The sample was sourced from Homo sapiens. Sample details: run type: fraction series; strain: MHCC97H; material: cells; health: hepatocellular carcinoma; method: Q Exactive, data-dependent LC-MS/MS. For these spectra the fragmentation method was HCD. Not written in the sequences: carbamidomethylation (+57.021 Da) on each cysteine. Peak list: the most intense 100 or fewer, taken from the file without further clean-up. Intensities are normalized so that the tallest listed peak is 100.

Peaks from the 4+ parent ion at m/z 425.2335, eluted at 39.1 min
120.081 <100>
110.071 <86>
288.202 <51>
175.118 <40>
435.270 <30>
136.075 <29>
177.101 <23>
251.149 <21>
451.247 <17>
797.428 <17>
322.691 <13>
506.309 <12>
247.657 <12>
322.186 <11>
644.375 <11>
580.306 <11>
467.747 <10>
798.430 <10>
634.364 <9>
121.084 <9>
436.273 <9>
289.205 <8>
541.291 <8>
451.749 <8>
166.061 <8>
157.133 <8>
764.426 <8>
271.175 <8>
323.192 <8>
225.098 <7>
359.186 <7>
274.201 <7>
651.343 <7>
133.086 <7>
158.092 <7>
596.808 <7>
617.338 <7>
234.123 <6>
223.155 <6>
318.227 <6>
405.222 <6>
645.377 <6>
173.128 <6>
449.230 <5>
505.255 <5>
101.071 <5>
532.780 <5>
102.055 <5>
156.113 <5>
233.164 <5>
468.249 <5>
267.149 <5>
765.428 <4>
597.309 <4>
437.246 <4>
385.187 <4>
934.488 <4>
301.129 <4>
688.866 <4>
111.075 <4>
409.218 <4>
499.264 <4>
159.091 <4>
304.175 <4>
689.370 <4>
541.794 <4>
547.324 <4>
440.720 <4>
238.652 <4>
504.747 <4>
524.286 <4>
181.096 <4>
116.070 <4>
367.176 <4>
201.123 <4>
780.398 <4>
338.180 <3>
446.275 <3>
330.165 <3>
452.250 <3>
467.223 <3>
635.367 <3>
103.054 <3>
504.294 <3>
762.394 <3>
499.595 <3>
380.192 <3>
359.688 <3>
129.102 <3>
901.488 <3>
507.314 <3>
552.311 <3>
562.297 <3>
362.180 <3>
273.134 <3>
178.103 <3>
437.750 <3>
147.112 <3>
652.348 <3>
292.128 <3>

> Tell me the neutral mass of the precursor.
Taking the proton mass 1.00728 off the m/z and then multiplying by 4 gives 1696.905 Da.

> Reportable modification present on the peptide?
No, there is none to report.

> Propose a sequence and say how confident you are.
ALHSLELHYQAFLR
Estimated confidence: firm, 99%

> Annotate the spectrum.
y1 175.118
y2 288.202
y3 435.270
y4 506.309
y5 634.364
y6 797.428
y7 934.488
y7 2+ 467.747
y8 2+ 524.286
y11 2+ 688.866
b3 322.186
b4 409.218
b6 651.343
b7 764.426
b8 901.488
b8 2+ 451.247
b9 2+ 532.780
b10 2+ 596.808
y1-NH3 158.092
y2-NH3 271.175
y5-NH3 617.338
y6-NH3 780.398
b3-H2O 304.175
b5-H2O 504.294
a2 157.133
internal SL-CO 173.128
internal SL 201.123
internal LH-CO 223.155
internal HS 225.098
internal LH 251.149
internal HY-CO 273.134
internal YQ 292.128
internal HY 301.129
internal SLE 330.165
internal LHS 338.180
internal ELH-H2O 362.180
internal ELH 380.192
internal HSLE 467.223
Q immonium 101.071
E immonium 102.055
H immonium 110.071
F immonium 120.081
Y immonium 136.075
H immonium M+1 111.075
F immonium M+1 121.084
y2 M+1 289.205
y3 M+1 436.273
b8 2+ M+1 451.749
b8 2+ M+2 452.250
y7 2+ M+1 468.249
y4 M+1 507.314
b10 2+ M+1 597.309
y5 M+1 635.367
b6 M+1 652.348
y11 2+ M+1 689.370
b7 M+1 765.428
y6 M+1 798.430

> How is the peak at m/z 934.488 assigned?
You are looking at y7 at m/z 934.488, which corresponds to the last 7 residues (HYQAFLR), charge 1+.

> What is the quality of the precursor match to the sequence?
The theoretical m/z is 425.2335, which gives an error of 0.0 ppm.